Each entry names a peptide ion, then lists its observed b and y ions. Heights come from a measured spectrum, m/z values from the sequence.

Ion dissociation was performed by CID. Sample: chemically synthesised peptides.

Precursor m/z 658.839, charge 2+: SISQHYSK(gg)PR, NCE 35
pk 272.172 25 <y2>
pk 382.706 1 <y5(2+)>
pk 416.214 2 <b4>
pk 451.236 40 <y6(2+)>
pk 514.310 19 <y3>
pk 515.265 9 <y7(2+)>
pk 523.257 2 <b8(2+)>
pk 553.273 33 <b5>
pk 558.781 100 <y8(2+)>
pk 571.783 10 <b9(2+)>
pk 601.342 63 <y4>
pk 615.323 6 <y9(2+)>
pk 716.336 17 <b6>
pk 764.405 81 <y5>
pk 803.368 6 <b7>
pk 901.464 43 <y6>
pk 1029.522 5 <y7>
pk 1045.506 27 <b8>
pk 1116.554 9 <y8>
pk 1142.559 3 <b9>

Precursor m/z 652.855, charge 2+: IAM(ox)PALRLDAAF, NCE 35
pk 237.123 2 <y2>
pk 308.160 2 <y3>
pk 332.164 10 <b3>
pk 423.187 3 <y4>
pk 441.765 3 <b8(2+)>
pk 487.277 10 <y9(2+)>
pk 499.279 5 <b9(2+)>
pk 500.254 2 <b5>
pk 534.797 18 <b10(2+)>
pk 536.271 3 <y5>
pk 560.795 62 <y10(2+)>
pk 570.316 100 <b11(2+)>
pk 596.313 13 <y11(2+)>
pk 613.338 11 <b6>
pk 692.373 11 <y6>
pk 769.439 5 <b7>
pk 805.457 3 <y7>
pk 882.523 5 <b8>
pk 973.547 61 <y9>
pk 997.550 7 <b9>
pk 1068.587 8 <b10>
pk 1120.582 2 <y10>
pk 1139.624 5 <b11>

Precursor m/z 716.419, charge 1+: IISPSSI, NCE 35
pk 219.134 2 <y2>
pk 306.166 3 <y3>
pk 314.207 3 <b3>
pk 403.219 100 <y4>
pk 490.251 69 <y5>
pk 498.292 4 <b5>
pk 585.324 25 <b6>
pk 603.335 4 <y6>

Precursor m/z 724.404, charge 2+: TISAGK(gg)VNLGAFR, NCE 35
pk 215.139 2 <b2>
pk 302.171 3 <b3>
pk 322.187 10 <y2>
pk 373.208 3 <b4>
pk 386.222 1 <b7(2+)>
pk 393.224 5 <y3>
pk 430.230 2 <b5>
pk 443.243 2 <b8(2+)>
pk 450.246 29 <y4>
pk 499.785 2 <b9(2+)>
pk 509.793 6 <y8(2+)>
pk 528.296 3 <b10(2+)>
pk 538.304 16 <y9(2+)>
pk 563.330 15 <y5>
pk 563.814 3 <b11(2+)>
pk 573.823 25 <y10(2+)>
pk 617.339 100 <y11(2+)>
pk 637.349 4 <b12(2+)>
pk 672.367 17 <b6>
pk 673.881 8 <y12(2+)>
pk 677.373 47 <y6>
pk 771.436 15 <b7>
pk 776.441 43 <y7>
pk 885.479 6 <b8>
pk 998.563 14 <b9>
pk 1018.579 12 <y8>
pk 1055.584 3 <b10>
pk 1075.601 24 <y9>
pk 1126.621 5 <b11>
pk 1146.638 7 <y10>
pk 1233.670 17 <y11>
pk 1273.690 3 <b12>

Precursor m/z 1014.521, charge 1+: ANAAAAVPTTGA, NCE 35
pk 328.162 4 <b4>
pk 446.225 98 <y5>
pk 470.236 18 <b6>
pk 545.293 18 <y6>
pk 569.304 100 <b7>
pk 616.330 7 <y7>
pk 666.357 7 <b8>
pk 687.367 7 <y8>
pk 758.404 2 <y9>
pk 767.405 18 <b9>
pk 868.452 69 <b10>
pk 925.474 67 <b11>
pk 943.484 7 <y11>

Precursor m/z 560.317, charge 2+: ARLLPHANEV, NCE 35
pk 228.146 3 <b2>
pk 247.129 2 <y2>
pk 341.230 5 <b3>
pk 344.716 9 <b6(2+)>
pk 361.172 5 <y3>
pk 380.235 10 <b7(2+)>
pk 432.209 4 <y4>
pk 437.256 47 <b8(2+)>
pk 446.748 1 <y8(2+)>
pk 454.314 60 <b4>
pk 501.778 100 <b9(2+)>
pk 524.799 10 <y9(2+)>
pk 551.366 31 <b5>
pk 569.268 1 <y5>
pk 666.321 45 <y6>
pk 688.425 29 <b6>
pk 759.462 22 <b7>
pk 779.405 2 <y7>
pk 873.505 2 <b8>
pk 892.489 2 <y8>
pk 1002.548 3 <b9>

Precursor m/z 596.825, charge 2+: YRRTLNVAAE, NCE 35
pk 219.098 10 <y2>
pk 290.135 4 <y3>
pk 320.172 6 <b2>
pk 345.706 2 <b5(2+)>
pk 389.203 9 <y4>
pk 402.727 35 <b6(2+)>
pk 437.243 1 <y8(2+)>
pk 452.262 23 <b7(2+)>
pk 476.273 10 <b3>
pk 487.780 69 <b8(2+)>
pk 503.246 4 <y5>
pk 515.294 12 <y9(2+)>
pk 523.299 100 <b9(2+)>
pk 577.320 2 <b4>
pk 616.330 1 <y6>
pk 690.405 4 <b5>
pk 717.378 2 <y7>
pk 804.448 2 <b6>
pk 873.479 20 <y8>
pk 903.516 2 <b7>
pk 974.553 2 <b8>
pk 1029.580 5 <y9>

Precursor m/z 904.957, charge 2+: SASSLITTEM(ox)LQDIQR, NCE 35
pk 303.178 13 <y2>
pk 416.262 19 <y3>
pk 446.225 8 <b5>
pk 524.758 2 <y8(2+)>
pk 531.289 78 <y4>
pk 559.309 14 <b6>
pk 625.806 3 <y10(2+)>
pk 659.347 39 <y5>
pk 660.356 15 <b7>
pk 682.348 2 <y11(2+)>
pk 738.890 2 <y12(2+)>
pk 761.404 4 <b8>
pk 772.431 26 <y6>
pk 782.406 3 <y13(2+)>
pk 825.922 6 <y14(2+)>
pk 861.441 2 <y15(2+)>
pk 890.447 6 <b9>
pk 919.467 30 <y7>
pk 1037.482 11 <b10>
pk 1048.509 38 <y8>
pk 1149.557 38 <y9>
pk 1150.566 32 <b11>
pk 1250.604 100 <y10>
pk 1278.625 39 <b12>
pk 1363.689 29 <y11>
pk 1393.651 12 <b13>
pk 1476.773 2 <y12>
pk 1506.736 14 <b14>
pk 1634.794 11 <b15>

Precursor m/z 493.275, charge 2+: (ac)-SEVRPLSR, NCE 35
pk 175.119 6 <y1>
pk 236.648 1 <y4(2+)>
pk 259.092 2 <b2>
pk 262.151 2 <y2>
pk 306.161 3 <b5(2+)>
pk 314.698 2 <y5(2+)>
pk 358.161 2 <b3>
pk 364.232 100 <y6(2+)>
pk 375.235 1 <y3>
pk 428.754 1 <y7(2+)>
pk 472.288 41 <y4>
pk 514.262 10 <b4>
pk 611.315 15 <b5>
pk 724.399 5 <b6>
pk 811.431 10 <b7>

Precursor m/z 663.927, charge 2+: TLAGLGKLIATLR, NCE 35
pk 215.139 4 <b2>
pk 286.176 2 <b3>
pk 288.203 2 <y2>
pk 343.198 6 <b4>
pk 389.251 7 <y3>
pk 407.779 1 <y7(2+)>
pk 436.290 3 <y8(2+)>
pk 456.282 5 <b5>
pk 460.288 23 <y4>
pk 492.832 3 <y9(2+)>
pk 513.303 2 <b6>
pk 521.343 21 <y10(2+)>
pk 556.861 100 <y11(2+)>
pk 573.372 29 <y5>
pk 613.403 11 <y12(2+)>
pk 641.398 16 <b7>
pk 686.456 48 <y6>
pk 754.482 13 <b8>
pk 814.551 19 <y7>
pk 867.566 10 <b9>
pk 871.572 86 <y8>
pk 938.603 5 <b10>
pk 984.656 9 <y9>
pk 1039.651 1 <b11>
pk 1041.678 17 <y10>
pk 1112.715 23 <y11>
pk 1152.735 2 <b12>

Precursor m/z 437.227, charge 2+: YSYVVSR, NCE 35
pk 175.119 11 <y1>
pk 251.103 42 <b2>
pk 262.151 14 <y2>
pk 312.179 10 <y5(2+)>
pk 355.695 5 <y6(2+)>
pk 361.219 45 <y3>
pk 414.166 13 <b3>
pk 460.288 42 <y4>
pk 513.234 15 <b4>
pk 612.303 5 <b5>
pk 623.351 100 <y5>
pk 699.335 5 <b6>
pk 710.383 14 <y6>

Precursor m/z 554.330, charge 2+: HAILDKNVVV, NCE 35
pk 209.103 14 <b2>
pk 217.155 4 <y2>
pk 322.187 10 <b3>
pk 396.722 2 <b7(2+)>
pk 430.266 1 <y4>
pk 435.271 10 <b4>
pk 446.256 28 <b8(2+)>
pk 495.790 100 <b9(2+)>
pk 673.388 5 <y6>
pk 678.393 8 <b6>
pk 786.472 16 <y7>
pk 792.436 2 <b7>
pk 891.505 17 <b8>
pk 899.556 22 <y8>
pk 970.593 5 <y9>
pk 990.573 2 <b9>

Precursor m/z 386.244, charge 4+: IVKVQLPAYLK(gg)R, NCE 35
pk 175.119 4 <y1>
pk 209.132 2 <y2(2+)>
pk 213.160 5 <b2>
pk 265.674 6 <y3(2+)>
pk 284.694 1 <b5(2+)>
pk 287.836 9 <y6(3+)>
pk 341.255 10 <b3>
pk 347.206 6 <y4(2+)>
pk 368.217 2 <y8(3+)>
pk 417.257 31 <y2>
pk 425.281 19 <b8(2+)>
pk 431.251 34 <y6(2+)>
pk 443.938 30 <y10(3+)>
pk 456.618 7 <b11(3+)>
pk 476.961 100 <y11(3+)>
pk 487.793 3 <y7(2+)>
pk 506.813 24 <b9(2+)>
pk 530.341 10 <y3>
pk 563.355 1 <b10(2+)>
pk 568.382 5 <b5>
pk 601.356 2 <y9(2+)>
pk 681.466 3 <b6>
pk 693.404 3 <y4>
pk 849.556 2 <b8>